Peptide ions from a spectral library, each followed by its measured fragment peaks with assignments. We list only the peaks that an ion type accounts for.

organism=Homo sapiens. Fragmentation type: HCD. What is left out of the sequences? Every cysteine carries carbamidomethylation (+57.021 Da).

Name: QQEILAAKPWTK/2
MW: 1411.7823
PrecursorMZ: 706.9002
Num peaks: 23
129.102 34 y1-H2O
147.113 7 y1
200.139 7 int AK
239.114 10 b2-H2O
240.098 64 b2-NH3
248.161 8 y2
257.124 27 b2
284.140 14 int PW
368.157 29 b3-H2O
369.141 68 b3-NH3
481.243 12 b4-H2O
482.225 35 b4-NH3
513.285 12 y4-H2O
531.294 100 y4
595.310 11 b5-NH3
659.392 8 y5
697.892 88 precursor-H2O++
698.387 93 precursor-NH3++
730.425 38 y6
801.462 82 y7
914.538 64 y8
1156.663 14 y10
1157.670 14 y10 isotope
How sure: 0.99

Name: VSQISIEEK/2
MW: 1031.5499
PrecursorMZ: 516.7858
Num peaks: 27
129.103 7 y1-H2O
130.087 4 y1-NH3
147.113 10 y1
159.114 29 a2
169.098 5 b2-H2O
173.129 6 int IS-CO
187.108 22 b2
201.124 8 int IS
216.099 28 int SQ
258.146 15 y2-H2O
259.094 5 int EE
276.156 23 y2
297.157 24 b3-H2O
315.167 12 b3
329.184 5 int SQI
387.189 20 y3-H2O
405.200 23 y3
414.729 38 y7-H2O++
458.734 6 y8-NH3++
459.207 5 int SIEE
605.317 100 y5
718.401 83 y6
828.450 11 y7-H2O
829.435 30 y7-NH3
846.460 32 y7
915.485 11 y8-H2O
933.493 75 y8
How sure: 0.99

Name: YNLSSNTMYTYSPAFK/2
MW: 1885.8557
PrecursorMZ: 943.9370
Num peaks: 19
147.114 5 y1
200.140 100 int NL-CO
228.135 70 int NL
294.183 15 y2
297.157 11 int NLS-H2O
315.168 15 int NLS
390.161 4 int SSNT
462.273 73 y4
549.306 37 y5
712.370 23 y6
813.418 48 y7
976.484 61 y8
1107.524 33 y9
1208.573 15 y10
1209.568 15 y10 isotope
1322.621 11 y11
1392.621 4 y12-NH3
1479.659 10 y13-NH3
1496.675 31 y13
How sure: 0.99